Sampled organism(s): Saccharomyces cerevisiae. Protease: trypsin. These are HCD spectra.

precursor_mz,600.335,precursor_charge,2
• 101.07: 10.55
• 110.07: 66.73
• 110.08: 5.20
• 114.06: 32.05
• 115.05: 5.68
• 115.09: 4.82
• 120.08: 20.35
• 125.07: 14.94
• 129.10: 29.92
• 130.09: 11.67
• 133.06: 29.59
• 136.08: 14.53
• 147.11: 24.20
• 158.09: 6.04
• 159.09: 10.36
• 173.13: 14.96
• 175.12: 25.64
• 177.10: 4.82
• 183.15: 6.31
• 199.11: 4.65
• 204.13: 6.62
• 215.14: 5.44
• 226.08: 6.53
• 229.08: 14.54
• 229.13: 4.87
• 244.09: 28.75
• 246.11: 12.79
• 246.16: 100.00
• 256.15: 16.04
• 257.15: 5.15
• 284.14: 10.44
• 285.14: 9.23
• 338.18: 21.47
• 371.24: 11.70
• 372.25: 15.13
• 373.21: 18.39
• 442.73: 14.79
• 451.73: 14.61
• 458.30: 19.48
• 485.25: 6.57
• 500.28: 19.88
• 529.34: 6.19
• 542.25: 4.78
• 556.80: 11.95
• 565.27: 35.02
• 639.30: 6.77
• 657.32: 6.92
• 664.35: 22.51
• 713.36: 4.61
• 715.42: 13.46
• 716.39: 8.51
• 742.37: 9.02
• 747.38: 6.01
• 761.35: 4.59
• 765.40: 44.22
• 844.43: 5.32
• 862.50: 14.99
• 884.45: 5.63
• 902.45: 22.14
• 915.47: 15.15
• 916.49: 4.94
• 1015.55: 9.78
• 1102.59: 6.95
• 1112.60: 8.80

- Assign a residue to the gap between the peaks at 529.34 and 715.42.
  The spacing comes out at 186.08. That corresponds to tryptophan (W), residue mass 186.08.

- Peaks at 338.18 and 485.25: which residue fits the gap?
  That is a gap of 147.07, so it matches phenylalanine (F) (residue mass 147.07).

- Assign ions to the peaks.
  110.07 (imm H) | 129.10 (y1-H2O) | 147.11 (y1) | 338.18 (b3) | 120.08 (imm F) | 500.28 (y8^2+) | 458.30 (y4) | 862.50 (y7) | 173.13 (a2) | 715.42 (y6) | 130.09 (y1-NH3) | 159.09 (imm W) | 742.37 (b6) | 485.25 (b4) | 529.34 (y5) | 542.25 (internal HFWA)

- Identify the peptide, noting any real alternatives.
  TVHFWAPTLK
Confidence: 99%

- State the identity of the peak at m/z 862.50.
  The peak at m/z 862.50 is assigned to y7, which represents the last 7 residues (FWAPTLK), charge 1+.